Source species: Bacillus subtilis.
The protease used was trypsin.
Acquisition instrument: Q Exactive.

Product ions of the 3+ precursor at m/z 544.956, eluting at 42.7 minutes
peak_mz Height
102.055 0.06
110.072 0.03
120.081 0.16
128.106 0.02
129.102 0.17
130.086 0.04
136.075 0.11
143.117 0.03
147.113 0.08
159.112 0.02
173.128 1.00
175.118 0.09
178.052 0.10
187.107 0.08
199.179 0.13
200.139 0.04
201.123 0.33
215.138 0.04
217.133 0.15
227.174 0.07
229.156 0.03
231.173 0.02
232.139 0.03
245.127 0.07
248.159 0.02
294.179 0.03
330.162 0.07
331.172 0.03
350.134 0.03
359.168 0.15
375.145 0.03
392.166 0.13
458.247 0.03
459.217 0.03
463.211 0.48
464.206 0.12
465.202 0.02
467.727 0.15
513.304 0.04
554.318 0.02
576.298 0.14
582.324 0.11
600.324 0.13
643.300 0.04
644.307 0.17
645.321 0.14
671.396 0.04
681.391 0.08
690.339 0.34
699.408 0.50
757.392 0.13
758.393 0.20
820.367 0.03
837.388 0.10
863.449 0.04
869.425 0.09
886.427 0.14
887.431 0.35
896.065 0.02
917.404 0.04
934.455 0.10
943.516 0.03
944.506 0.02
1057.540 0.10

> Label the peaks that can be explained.
120.081 imm F | 175.118 y1 | 232.139 y2 | 359.168 int(PFN) | 375.145 y3-NH3 | 392.166 y3 | 459.217 y8-NH3++ | 463.211 y4 | 467.727 y8++ | 513.304 b5 | 576.298 y5 | 582.324 b6-H2O | 600.324 b6 | 681.391 b7-H2O | 690.339 y6 | 699.408 b7 | 820.367 y7-NH3 | 837.388 y7 | 934.455 y8 | 943.516 b9

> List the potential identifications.
KGDIVSVPFNIAC(cam)GR
Reliability: 99%